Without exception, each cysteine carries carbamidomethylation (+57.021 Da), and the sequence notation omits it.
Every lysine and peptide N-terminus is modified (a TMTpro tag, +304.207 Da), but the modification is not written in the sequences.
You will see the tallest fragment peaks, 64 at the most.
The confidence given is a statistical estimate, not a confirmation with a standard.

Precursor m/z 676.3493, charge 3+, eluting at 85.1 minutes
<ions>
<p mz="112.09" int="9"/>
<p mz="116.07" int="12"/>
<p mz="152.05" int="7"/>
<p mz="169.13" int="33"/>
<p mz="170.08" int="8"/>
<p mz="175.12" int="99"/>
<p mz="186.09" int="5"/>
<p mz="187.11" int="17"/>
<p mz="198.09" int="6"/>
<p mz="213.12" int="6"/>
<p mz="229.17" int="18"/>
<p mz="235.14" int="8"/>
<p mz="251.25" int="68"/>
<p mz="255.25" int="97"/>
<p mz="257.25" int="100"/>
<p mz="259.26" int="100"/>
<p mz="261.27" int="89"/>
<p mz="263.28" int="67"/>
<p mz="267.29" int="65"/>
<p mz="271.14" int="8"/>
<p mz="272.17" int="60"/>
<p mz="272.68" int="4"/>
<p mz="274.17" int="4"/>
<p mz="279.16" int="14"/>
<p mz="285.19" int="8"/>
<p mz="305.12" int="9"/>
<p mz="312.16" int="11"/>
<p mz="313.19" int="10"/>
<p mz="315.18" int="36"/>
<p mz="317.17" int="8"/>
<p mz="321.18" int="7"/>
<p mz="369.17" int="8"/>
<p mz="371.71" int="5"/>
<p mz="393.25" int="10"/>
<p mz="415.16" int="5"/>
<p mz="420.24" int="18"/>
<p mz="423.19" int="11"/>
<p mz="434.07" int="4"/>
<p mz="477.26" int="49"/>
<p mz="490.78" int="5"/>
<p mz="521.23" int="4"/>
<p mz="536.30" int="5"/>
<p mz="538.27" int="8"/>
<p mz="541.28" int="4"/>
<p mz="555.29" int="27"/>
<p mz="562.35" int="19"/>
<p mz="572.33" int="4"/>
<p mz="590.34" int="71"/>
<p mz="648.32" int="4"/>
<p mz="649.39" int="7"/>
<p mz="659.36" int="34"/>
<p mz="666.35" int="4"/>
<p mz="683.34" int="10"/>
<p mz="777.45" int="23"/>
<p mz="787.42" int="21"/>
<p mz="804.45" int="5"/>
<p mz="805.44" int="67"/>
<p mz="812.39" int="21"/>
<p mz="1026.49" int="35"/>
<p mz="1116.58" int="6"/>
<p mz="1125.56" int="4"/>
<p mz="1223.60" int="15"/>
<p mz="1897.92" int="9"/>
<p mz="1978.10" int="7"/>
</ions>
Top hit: DGISQPVDVEQPADPR
Probability correct: 0.99
Alternative assignments: none in contention
Modified residues: only the fixed ones
Calculated mass: 2026.0292 Da
Error: -1.5 ppm
Intensity explained: 37%
Bonds covered: 12 of 15
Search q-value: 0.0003
From protein: Transforming, acidic coiled-coil containing protein 1 (Tacc1, A0A8C2LAP1)
Location: 349-364
Neutral mass: 2026.026 Da
Annotated peaks: 112.09 [imm(R-NH3)]; 175.12 [y1]; 272.17 [y2]; 420.24 [b1]; 477.26 [b2]; 538.27 [y5-NH3]; 555.29 [y5]; 562.35 [a3]; 572.33 [b3-H2O]; 590.34 [b3]; 659.36 [b4-H2O]; 683.34 [y6]; 787.42 [b5-H2O]; 805.44 [b5]; 812.39 [y7]; 1026.49 [y9]; 1116.58 [b8]; 1125.56 [y10]

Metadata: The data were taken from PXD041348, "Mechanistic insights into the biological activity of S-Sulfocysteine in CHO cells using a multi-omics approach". Taxonomy: Cricetulus griseus. Sample details: run type: fraction series; strain: CHO-K1 GS; material: cells; extract: tryptic peptides, high pH reversed-phase fraction; fraction: fraction 1. Cleaved with trypsin. The mass spectrometer was timsTOF Pro.